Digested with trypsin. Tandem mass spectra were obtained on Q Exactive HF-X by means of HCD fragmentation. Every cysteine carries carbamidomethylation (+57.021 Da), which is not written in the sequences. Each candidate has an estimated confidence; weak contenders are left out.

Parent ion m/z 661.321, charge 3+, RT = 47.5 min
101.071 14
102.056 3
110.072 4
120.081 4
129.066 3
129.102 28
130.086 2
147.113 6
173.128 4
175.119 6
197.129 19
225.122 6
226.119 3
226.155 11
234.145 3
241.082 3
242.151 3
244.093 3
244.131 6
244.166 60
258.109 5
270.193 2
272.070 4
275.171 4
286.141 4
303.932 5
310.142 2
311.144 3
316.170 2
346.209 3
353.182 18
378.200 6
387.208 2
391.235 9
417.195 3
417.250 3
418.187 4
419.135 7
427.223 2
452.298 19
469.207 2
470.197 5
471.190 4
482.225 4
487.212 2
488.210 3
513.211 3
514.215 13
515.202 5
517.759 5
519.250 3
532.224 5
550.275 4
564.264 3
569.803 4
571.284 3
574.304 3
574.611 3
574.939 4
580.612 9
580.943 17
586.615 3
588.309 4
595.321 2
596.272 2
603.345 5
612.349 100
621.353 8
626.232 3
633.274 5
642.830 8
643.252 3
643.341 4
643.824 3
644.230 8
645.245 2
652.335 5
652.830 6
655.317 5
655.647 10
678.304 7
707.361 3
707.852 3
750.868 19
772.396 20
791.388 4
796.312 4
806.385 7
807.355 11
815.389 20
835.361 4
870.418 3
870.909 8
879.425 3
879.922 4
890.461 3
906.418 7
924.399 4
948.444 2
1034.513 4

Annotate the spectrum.
147.113 [y1] | 234.145 [y2] | 378.200 [y4] | 564.264 [y6] | 678.304 [y7] | 807.355 [y8] | 906.418 [y9] | 1034.513 [y10] | 517.759 [y10^2+] | 574.304 [y11^2+] | 642.830 [y12^2+] | 707.361 [y13^2+] | 750.868 [y14^2+] | 815.389 [y15^2+] | 879.425 [y16^2+] | 586.615 [y16^3+] | 225.122 [b2] | 353.182 [b3] | 482.225 [b4] | 835.361 [b7] | 418.187 [b7^2+] | 948.444 [b8] | 588.309 [b10^2+] | 652.830 [b11^2+] | 129.102 [y1-18] | 130.086 [y1-17] | 806.385 [y15-18^2+] | 870.418 [y16-18^2+] | 870.909 [y16-17^2+] | 643.824 [b11-18^2+] | 197.129 [a2] | 655.317 [precursor-18^3+] | 655.647 [precursor-17^3+] | 101.071 [immonium Q] | 102.056 [immonium E] | 110.072 [immonium H] | 879.922 [y16^2+ isotope]

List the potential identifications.
[Gln->pyro-Glu]-QIQESEHIKVENGESGSK (prob. 99%)